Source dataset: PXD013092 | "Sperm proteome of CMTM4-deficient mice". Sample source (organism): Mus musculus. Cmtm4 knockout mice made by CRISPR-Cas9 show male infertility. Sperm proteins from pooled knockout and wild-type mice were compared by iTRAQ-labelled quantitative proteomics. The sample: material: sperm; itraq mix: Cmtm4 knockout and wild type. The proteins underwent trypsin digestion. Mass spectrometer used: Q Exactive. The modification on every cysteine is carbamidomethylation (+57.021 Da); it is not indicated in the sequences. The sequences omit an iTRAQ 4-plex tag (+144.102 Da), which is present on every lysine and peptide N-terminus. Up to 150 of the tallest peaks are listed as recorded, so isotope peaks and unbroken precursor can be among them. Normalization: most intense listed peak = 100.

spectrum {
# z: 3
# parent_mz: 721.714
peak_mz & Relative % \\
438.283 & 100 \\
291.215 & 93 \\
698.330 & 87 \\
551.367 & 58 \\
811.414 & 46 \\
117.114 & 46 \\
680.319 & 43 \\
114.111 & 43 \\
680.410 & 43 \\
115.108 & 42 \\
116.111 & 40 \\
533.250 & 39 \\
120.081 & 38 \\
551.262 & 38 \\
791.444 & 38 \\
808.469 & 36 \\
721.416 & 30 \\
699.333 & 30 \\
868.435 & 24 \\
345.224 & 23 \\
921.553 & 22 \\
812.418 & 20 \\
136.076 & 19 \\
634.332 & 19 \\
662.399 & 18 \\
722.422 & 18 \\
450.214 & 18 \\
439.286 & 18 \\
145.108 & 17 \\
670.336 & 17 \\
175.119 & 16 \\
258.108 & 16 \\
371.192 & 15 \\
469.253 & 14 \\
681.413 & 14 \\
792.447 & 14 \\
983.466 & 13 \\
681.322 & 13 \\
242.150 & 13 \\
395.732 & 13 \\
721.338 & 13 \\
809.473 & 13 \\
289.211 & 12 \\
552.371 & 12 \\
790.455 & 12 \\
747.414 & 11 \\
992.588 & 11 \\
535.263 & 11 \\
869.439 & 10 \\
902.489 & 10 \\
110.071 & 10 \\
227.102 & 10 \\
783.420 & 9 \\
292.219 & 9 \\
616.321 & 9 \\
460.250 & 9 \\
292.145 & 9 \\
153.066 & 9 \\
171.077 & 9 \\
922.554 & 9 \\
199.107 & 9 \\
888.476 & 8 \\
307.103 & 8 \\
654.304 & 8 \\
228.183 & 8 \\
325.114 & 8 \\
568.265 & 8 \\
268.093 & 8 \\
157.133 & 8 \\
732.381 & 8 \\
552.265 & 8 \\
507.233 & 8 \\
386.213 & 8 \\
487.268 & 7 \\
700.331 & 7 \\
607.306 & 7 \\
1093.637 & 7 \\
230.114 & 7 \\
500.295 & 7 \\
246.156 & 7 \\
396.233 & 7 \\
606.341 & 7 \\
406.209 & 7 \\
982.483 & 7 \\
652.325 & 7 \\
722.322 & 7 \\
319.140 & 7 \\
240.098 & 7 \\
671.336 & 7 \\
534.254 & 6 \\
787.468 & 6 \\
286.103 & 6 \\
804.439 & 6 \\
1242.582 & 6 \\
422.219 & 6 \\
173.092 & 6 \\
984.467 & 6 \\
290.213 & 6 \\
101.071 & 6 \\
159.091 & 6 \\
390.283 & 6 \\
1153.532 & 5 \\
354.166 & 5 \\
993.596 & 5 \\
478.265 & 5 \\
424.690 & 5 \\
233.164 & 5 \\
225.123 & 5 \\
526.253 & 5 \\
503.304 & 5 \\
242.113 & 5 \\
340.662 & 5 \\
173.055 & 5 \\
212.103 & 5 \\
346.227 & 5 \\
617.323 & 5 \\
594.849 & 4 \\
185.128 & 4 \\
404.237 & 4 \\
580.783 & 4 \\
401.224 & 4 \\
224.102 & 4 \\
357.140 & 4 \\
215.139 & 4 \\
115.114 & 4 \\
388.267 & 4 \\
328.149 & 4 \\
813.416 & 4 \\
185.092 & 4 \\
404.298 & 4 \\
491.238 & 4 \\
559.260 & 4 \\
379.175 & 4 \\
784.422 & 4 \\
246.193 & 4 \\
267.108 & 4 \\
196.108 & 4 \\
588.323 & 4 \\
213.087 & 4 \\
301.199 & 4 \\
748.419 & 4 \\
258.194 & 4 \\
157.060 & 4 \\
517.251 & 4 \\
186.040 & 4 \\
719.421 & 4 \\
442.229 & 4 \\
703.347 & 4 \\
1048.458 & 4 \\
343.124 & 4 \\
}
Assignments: {"291.215": "y1 +K", "438.283": "y2 +F", "551.367": "y3 +L", "680.410": "y4 +E", "808.469": "y5 +Q", "921.553": "y6 +I", "992.588": "y7 +A", "1093.637": "y8 +T", "292.145": "b1 +M(ox)", "379.175": "b2 +S", "450.214": "b3 +A", "551.262": "b4 +T", "698.330": "b5 +F", "811.414": "b6 +I", "868.435": "b7 +G", "983.466": "b8 +N(deam)", "1242.582": "b11 +STA", "662.399": "y4-H2O", "790.455": "y5-H2O", "791.444": "y5-NH3", "395.732": "y5-H2O++", "386.213": "b3-CH4SO", "533.250": "b4-H2O", "634.332": "b5-CH4SO", "680.319": "b5-H2O", "747.414": "b6-CH4SO", "804.439": "b7-CH4SO", "1153.532": "b10-H2O", "422.219": "a3", "670.336": "a5", "783.420": "a6", "157.133": "AI-CO internal", "173.055": "GN(deam) internal", "173.092": "AT internal", "185.128": "AI internal", "230.114": "QE-CO internal", "240.098": "QE-H2O internal", "242.150": "IQ internal", "258.108": "QE internal", "371.192": "IQE internal", "442.229": "AIQE internal", "101.071": "Imm-Q", "120.081": "Imm-F", "145.108": "cleaved tag", "114.111": "reporter", "115.108": "reporter", "115.114": "reporter", "116.111": "reporter", "117.114": "reporter", "292.219": "y1 isotope", "396.233": "y5-H2O++ isotope", "439.286": "y2 isotope", "534.254": "b4-H2O isotope", "552.265": "b4 isotope", "552.371": "y3 isotope", "671.336": "a5 isotope", "681.322": "b5-H2O isotope", "681.413": "y4 isotope", "699.333": "b5 isotope", "700.331": "b5 2nd isotope", "748.419": "b6-CH4SO isotope", "784.422": "a6 isotope", "792.447": "y5-NH3 isotope", "809.473": "y5 isotope", "812.418": "b6 isotope", "813.416": "b6 2nd isotope", "869.439": "b7 isotope", "922.554": "y6 isotope", "984.467": "b8 isotope", "993.596": "y7 isotope"}
Candidates:
1. M(ox)SATFIGN(deam)STAIQELFK	high
Mods: oxidation on M1 and deamidation on N8 | Formula: C91[13C]6H155N21[15N]2O30S | Matched intensity: 71% | Cleavages seen: 16 of 16 | Residues the ladder does not order: none